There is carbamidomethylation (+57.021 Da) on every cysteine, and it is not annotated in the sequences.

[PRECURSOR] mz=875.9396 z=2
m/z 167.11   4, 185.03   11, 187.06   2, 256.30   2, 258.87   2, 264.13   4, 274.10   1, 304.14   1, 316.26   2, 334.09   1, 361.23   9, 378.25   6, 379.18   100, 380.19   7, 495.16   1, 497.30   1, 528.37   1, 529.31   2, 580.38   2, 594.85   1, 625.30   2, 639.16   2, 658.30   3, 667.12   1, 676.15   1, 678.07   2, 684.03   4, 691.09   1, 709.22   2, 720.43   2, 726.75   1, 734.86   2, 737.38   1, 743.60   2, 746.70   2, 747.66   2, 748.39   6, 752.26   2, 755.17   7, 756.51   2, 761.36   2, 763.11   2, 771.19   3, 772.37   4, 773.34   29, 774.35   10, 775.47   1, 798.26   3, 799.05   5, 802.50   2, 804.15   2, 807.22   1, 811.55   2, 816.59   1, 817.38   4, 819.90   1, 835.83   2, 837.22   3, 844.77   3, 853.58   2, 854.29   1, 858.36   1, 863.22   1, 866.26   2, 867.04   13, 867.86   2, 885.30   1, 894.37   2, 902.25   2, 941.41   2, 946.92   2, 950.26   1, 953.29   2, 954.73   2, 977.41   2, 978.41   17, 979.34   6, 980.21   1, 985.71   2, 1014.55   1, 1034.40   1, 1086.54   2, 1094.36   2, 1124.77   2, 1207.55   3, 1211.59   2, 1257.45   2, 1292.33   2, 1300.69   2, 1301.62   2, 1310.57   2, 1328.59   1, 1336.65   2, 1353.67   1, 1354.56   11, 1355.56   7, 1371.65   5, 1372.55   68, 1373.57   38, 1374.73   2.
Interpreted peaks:
y1-H2O	167.11
y1	185.03
y3-H2O	361.23
y3	379.18
y3 iso1	380.19
b5	658.30
y7	709.22
b6	773.34
b6 iso1	774.35
precursor-H2O^2+	867.04
y10	978.41
y10 iso1	979.34
b13-H2O	1354.56
b13	1372.55
b13 iso1	1373.57
Suggested sequence: R(+10)PK(+8)EEDPATGTGDPPR(+10) (confident)
Precursor error: +0.4 ppm
Matched intensity: 65%
Organism: Homo sapiens

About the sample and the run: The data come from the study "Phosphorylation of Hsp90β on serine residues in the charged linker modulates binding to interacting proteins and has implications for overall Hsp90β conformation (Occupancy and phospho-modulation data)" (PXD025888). The biological material was derived from Homo sapiens. Measured on Orbitrap Fusion. Fragment masses are of low resolution, good to about 0.5 m/z.